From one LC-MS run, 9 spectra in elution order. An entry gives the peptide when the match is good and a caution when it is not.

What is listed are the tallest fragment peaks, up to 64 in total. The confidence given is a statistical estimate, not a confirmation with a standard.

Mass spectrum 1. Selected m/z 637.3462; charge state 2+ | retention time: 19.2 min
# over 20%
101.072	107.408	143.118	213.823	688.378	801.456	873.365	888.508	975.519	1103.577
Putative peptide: AVQSSLADAGAKR
ID confidence: strong
Modifications: none
Marked peaks: 101.072 (imm(Q)), 143.118 (a2), 688.378 (y7), 801.456 (y8), 975.519 (y10), 1103.577 (y11)

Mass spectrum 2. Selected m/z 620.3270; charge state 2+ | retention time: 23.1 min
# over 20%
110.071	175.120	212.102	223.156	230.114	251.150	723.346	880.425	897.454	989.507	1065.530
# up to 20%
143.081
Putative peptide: AASLPAGPERDR
ID confidence: strong
Modifications: none
Marked peaks: 143.081 (b2), 175.120 (y1), 212.102 (b3-H2O), 230.114 (b3), 880.425 (y8-NH3), 897.454 (y8), 1065.530 (b11)

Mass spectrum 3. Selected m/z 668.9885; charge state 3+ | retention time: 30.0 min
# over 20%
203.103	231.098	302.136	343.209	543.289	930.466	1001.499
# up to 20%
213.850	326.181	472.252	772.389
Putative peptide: TEAAAATSETAAGTTQAEPAR
ID confidence: strong
Modifications: none; Source protein: Small ribosomal subunit protein uS5 (rpsE, A0A4Y4B1K9)
Marked peaks: 203.103 (a2), 231.098 (b2), 302.136 (b3), 326.181 (y3-NH3), 343.209 (y3), 472.252 (y4), 543.289 (y5), 772.389 (y7), 930.466 (y9), 1001.499 (y10)

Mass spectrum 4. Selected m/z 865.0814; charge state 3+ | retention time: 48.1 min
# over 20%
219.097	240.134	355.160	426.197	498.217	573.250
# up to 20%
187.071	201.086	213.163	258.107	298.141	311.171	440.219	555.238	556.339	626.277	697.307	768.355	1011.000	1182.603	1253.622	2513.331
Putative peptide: AEKKVEAPAEEAPAAAEADAAPAADAE
ID confidence: weak
Marked peaks: 187.071 (internal AD), 201.086 (b2), 219.097 (y2), 240.134 (internal APA), 258.107 (internal ADA), 298.141 (internal EAP), 311.171 (b3-H2O), 355.160 (internal DAAP), 426.197 (internal PAADA), 498.217 (internal PAEEA), 555.238 (y6-H2O), 556.339 (b5), 573.250 (y6), 626.277 (y7-H2O), 697.307 (y8-H2O), 1011.000 (b21²⁺), 1182.603 (b11), 1253.622 (b12)

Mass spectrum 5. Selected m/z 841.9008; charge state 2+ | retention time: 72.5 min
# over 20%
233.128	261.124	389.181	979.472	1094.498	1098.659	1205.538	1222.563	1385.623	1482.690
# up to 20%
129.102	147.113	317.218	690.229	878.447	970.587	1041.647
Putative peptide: VTPYQDTTDMVDAVK
ID confidence: very strong
Modifications: none
Marked peaks: 129.102 (y1-H2O), 147.113 (y1), 233.128 (internal PY-CO), 261.124 (internal PY), 317.218 (y3), 389.181 (internal PYQ), 979.472 (y9), 1094.498 (y10), 1205.538 (y11-NH3), 1222.563 (y11), 1385.623 (y12), 1482.690 (y13)

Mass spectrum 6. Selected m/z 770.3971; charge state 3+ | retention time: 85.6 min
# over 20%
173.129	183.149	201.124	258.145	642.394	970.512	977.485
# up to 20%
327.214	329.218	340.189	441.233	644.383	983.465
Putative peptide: SLGVPIETIGDAADPNDLREAR
ID confidence: weak
Marked peaks: 173.129 (a2), 201.124 (b2), 258.145 (b3), 340.189 (internal PIE), 441.233 (internal PIET), 644.383 (y5), 970.512 (y8)

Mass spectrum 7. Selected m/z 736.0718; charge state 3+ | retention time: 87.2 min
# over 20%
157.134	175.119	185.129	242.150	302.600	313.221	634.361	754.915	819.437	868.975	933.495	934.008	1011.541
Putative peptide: LAGVEVEIEPGRGPVFANPVR
ID confidence: strong
Modifications: none; Source protein: Uroporphyrinogen decarboxylase (hemE, A0ACD4B4V2)
Marked peaks: 157.134 (a2), 175.119 (y1), 185.129 (b2), 242.150 (b3), 754.915 (y14²⁺), 819.437 (y15²⁺), 868.975 (y16²⁺), 933.495 (y17²⁺), 1011.541 (y19²⁺)

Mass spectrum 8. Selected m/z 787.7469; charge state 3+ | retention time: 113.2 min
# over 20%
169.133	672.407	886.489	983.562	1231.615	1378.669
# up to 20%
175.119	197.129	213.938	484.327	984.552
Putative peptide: GDLVRPTFVMDFPVDTSPLVR
ID confidence: strong
Modifications: none; Source protein: Lysine--tRNA ligase (lysS, A0ACD4B866)
Marked peaks: 169.133 (internal PV-CO), 175.119 (y1), 197.129 (internal PV), 484.327 (y4), 672.407 (y6), 886.489 (b8), 983.562 (y9), 1231.615 (b11), 1378.669 (b12)

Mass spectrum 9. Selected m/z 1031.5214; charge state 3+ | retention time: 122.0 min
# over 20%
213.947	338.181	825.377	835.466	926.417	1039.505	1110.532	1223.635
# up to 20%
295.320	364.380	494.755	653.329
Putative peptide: GIALHELTPTTGSLEDAYLALTGDSVEYR
ID confidence: strong
Modifications: none
Marked peaks: 338.181 (y2), 653.329 (y5), 825.377 (y7), 835.466 (b8), 926.417 (y8), 1039.505 (y9), 1110.532 (y10), 1223.635 (y11)

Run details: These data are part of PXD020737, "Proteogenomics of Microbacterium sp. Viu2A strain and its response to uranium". Organism: Microbacterium sp. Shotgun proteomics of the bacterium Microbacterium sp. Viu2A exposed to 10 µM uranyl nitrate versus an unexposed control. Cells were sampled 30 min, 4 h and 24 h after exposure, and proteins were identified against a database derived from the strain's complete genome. Proteins separated briefly by SDS-PAGE, excised as polyacrylamide bands, trypsin-digested; peptides analysed by nanoLC-MS/MS on a Q Exactive HF with a 180-min gradient. Experimental condition: strain: Viu2A. Protein cleavage by trypsin. Instrument: Q Exactive HF.